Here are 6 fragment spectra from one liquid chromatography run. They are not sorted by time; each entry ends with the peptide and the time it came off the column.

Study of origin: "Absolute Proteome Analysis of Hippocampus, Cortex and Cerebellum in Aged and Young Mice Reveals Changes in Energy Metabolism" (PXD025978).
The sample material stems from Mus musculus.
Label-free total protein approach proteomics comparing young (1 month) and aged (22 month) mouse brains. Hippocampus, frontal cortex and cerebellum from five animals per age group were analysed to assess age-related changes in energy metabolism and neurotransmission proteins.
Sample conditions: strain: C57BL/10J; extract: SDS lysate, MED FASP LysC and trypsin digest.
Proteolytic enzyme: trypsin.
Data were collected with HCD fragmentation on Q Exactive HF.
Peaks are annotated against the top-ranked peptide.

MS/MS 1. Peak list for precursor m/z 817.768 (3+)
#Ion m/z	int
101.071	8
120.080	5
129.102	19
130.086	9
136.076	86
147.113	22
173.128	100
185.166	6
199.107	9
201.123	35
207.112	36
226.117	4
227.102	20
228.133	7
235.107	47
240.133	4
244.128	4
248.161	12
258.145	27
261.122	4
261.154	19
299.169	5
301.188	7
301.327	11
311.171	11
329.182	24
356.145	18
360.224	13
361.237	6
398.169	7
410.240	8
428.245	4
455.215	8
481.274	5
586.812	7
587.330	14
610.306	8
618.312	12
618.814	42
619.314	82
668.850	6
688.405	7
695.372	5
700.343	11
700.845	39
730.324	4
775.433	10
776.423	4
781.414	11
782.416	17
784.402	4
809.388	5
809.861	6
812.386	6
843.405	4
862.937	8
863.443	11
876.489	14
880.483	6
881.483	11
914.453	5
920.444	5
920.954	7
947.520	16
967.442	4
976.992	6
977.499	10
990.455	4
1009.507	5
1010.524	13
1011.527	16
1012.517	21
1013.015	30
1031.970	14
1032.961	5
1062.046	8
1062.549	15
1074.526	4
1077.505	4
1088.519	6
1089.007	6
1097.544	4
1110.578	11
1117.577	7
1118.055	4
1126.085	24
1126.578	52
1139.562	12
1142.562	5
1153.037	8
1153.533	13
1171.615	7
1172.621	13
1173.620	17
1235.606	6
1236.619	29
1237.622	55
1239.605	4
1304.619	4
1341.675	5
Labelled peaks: y1-H2O (129.102), y1-NH3 (130.086), imm(Y) (136.076), y1 (147.113), a2 (173.128), b2 (201.123), internal VGA (228.133), b3-H2O (240.133), y2-NH3 (244.128), b3 (258.145), y2 (261.154), internal NLA (299.169), a4 (301.188), b4-H2O (311.171), b4 (329.182), y3 (360.224), b5-H2O (410.240), b5 (428.245), b6-H2O (481.274), y7 (688.405), y8 (775.433), b9-H2O (812.386), y17^2 (862.937), y17^2 iso1 (863.443), y9 (876.489), y18^2 (920.444), y10 (947.520), y19^2 (976.992), y19^2 iso1 (977.499), y20^2 (1012.517), y20^2 iso1 (1013.015), y21^2 (1062.046), y21^2 iso1 (1062.549), y11 (1110.578), y23-NH3^2 (1117.577), y23^2 (1126.085), y23^2 iso1 (1126.578), b12-H2O (1139.562), b14 (1341.675)
Suggested sequence: TVGAVALDCRGNLAYATSTGGIVNK [90%]
Recorded at 78.7 min

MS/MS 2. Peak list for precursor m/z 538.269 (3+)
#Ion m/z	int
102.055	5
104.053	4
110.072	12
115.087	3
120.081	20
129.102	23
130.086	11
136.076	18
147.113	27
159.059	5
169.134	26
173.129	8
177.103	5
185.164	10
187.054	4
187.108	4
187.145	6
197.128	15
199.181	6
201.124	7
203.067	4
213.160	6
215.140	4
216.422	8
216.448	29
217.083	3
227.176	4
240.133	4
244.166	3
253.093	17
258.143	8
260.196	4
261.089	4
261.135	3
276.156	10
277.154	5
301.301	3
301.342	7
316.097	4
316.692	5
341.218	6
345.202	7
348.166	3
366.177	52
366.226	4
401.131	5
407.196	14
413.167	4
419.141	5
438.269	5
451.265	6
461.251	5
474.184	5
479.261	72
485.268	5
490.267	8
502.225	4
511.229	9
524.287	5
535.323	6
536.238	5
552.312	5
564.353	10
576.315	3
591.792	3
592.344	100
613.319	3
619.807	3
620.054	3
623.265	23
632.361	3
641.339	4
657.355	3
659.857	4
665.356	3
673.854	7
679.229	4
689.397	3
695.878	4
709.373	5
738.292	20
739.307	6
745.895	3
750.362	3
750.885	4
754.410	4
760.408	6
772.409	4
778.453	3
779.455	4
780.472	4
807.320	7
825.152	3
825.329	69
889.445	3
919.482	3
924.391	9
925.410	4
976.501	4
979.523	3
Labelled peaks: imm(E) (102.055), imm(M) (104.053), imm(H) (110.072), y1-H2O (129.102), y1-NH3 (130.086), y1 (147.113), internal PV-CO (169.134), internal VS (187.108), internal PV (197.128), internal LL-CO (199.181), internal SN(deam) (203.067), internal SE (217.083), internal LL (227.176), b4^2 (240.133), b2 (253.093), y2-H2O (258.143), internal EM (261.089), y2 (276.156), b6^2 (345.202), b3-H2O (348.166), b3 (366.177), y3 (407.196), y7^2 (413.167), internal SN(deam)SE (419.141), a4 (451.265), b4-H2O (461.251), b4 (479.261), y9-H2O^2 (502.225), y9^2 (511.229), y4 (536.238), a5 (564.353), b5 (592.344), y5 (623.265), b6 (689.397), y6 (738.292), y7-H2O (807.320), y7 (825.329), y8 (924.391)
Suggested sequence: DHLLIPVSN(deam)SEMEK [99%]
Recorded at 71.9 min

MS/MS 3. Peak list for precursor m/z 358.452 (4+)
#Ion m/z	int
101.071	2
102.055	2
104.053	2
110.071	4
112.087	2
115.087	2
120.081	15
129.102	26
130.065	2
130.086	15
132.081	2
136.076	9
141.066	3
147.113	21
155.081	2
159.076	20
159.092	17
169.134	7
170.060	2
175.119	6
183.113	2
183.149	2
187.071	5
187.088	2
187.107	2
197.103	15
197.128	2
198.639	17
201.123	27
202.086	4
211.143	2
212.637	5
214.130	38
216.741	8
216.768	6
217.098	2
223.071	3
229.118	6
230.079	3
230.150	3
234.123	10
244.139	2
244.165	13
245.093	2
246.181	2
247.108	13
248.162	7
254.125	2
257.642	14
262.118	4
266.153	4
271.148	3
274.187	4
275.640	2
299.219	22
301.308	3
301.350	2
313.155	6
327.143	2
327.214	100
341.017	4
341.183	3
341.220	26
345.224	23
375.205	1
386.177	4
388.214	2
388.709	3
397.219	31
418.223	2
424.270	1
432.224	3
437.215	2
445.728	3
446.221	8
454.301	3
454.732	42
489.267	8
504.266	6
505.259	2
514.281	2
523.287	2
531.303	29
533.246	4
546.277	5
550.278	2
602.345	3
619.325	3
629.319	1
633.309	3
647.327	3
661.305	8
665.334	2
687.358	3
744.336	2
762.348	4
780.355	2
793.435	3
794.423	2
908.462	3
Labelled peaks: imm(Q) (101.071), imm(R-NH3) (112.087), imm(F) (120.081), y1-H2O (129.102), y1-NH3 (130.086), y1 (147.113), internal PV-CO (169.134), internal IP-CO (183.149), b2-NH3 (197.103), internal PV (197.128), internal IP (211.143), b4^2 (212.637), b2 (214.130), internal N(deam)N (230.079), y2-H2O (230.150), y2 (248.162), a3 (299.219), b3 (327.214), internal N(deam)NR (386.177), y6-H2O^2 (388.214), y6-NH3^2 (388.709), y6^2 (397.219), internal NRF (418.223), b4 (424.270), y7-H2O^2 (445.728), y7-NH3^2 (446.221), y7^2 (454.732), y8^2 (504.266), y4 (523.287), internal N(deam)NRF (533.246), internal NRFQ (546.277), y6 (793.435), y7 (908.462)
Suggested sequence: GRIPVN(deam)NRFQTK [95%]; GRIPVNN(deam)RFQTK [5%]
Recorded at 39.0 min

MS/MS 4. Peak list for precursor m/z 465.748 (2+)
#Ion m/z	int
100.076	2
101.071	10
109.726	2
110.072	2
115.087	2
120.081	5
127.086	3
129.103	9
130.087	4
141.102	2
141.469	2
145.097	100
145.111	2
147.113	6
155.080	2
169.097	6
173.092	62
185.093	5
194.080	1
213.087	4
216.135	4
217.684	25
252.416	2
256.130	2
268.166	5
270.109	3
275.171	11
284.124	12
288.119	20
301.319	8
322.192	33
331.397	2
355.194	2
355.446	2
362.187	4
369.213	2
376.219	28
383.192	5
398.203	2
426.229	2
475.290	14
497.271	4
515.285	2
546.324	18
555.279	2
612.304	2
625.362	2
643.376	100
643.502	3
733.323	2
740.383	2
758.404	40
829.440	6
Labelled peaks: y1-H2O (129.103), y1-NH3 (130.087), internal PA-CO (141.102), a2 (145.097), y1 (147.113), b2-H2O (155.080), internal PA (169.097), b2 (173.092), internal DP-CO (185.093), internal DP (213.087), internal PAV (268.166), b3-H2O (270.109), y3 (275.171), internal ADP (284.124), b3 (288.119), y7^2 (322.192), internal PAVT (369.213), y4 (376.219), internal DPAV (383.192), y5 (475.290), internal PAVTGA (497.271), y6 (546.324), b6 (555.279), y7-H2O (625.362), y7 (643.376), y8 (758.404), y9 (829.440)
Suggested sequence: TADPAVTGAK [99%]
Recorded at 19.0 min

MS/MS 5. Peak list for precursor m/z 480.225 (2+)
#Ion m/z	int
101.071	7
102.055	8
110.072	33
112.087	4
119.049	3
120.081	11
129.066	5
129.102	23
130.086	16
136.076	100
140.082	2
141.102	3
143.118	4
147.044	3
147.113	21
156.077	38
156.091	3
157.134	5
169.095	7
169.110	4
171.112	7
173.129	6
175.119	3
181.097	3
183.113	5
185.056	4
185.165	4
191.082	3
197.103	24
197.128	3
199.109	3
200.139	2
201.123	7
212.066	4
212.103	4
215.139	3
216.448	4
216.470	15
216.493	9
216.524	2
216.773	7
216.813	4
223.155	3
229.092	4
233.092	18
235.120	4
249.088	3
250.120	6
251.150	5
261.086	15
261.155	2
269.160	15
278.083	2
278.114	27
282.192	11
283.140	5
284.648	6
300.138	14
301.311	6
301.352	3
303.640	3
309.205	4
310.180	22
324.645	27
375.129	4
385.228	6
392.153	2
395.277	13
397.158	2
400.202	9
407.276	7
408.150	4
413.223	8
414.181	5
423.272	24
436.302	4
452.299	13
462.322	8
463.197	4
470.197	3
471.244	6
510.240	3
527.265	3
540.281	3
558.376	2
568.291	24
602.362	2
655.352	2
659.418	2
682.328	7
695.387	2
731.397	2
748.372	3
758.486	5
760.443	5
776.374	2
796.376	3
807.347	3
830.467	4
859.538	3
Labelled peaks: imm(H) (110.072), imm(Y) (136.076), y1 (156.077), a2 (250.120), y2-H2O (251.150), b2-NH3 (261.086), y2 (269.160), b2 (278.114), internal NPA (283.140), y5^2 (284.648), internal PAM (300.138), b3-NH3 (375.129), b3 (392.153), y3 (400.202), internal PAML (413.223), internal NPAM (414.181), y4 (471.244), y5 (568.291), y6 (682.328), y7 (796.376)
Suggested sequence: YNNPAMLH [99%]
Recorded at 39.5 min

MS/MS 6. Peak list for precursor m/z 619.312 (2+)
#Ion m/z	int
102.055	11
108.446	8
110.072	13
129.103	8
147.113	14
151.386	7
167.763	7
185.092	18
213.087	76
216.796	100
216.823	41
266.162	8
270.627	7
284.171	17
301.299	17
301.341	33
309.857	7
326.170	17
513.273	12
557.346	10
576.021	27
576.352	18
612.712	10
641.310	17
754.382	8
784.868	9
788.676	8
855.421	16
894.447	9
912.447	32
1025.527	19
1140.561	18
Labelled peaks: imm(E) (102.055), imm(H) (110.072), y1-H2O (129.103), y1 (147.113), a2 (185.092), b2 (213.087), y2-H2O (266.162), y2 (284.171), b3 (326.170), y9^2 (513.273), y6 (754.382), y7 (855.421), y8-H2O (894.447), y8 (912.447), y9 (1025.527), y10 (1140.561)
Suggested sequence: PDLGTQENVHK [99%]
Recorded at 21.5 min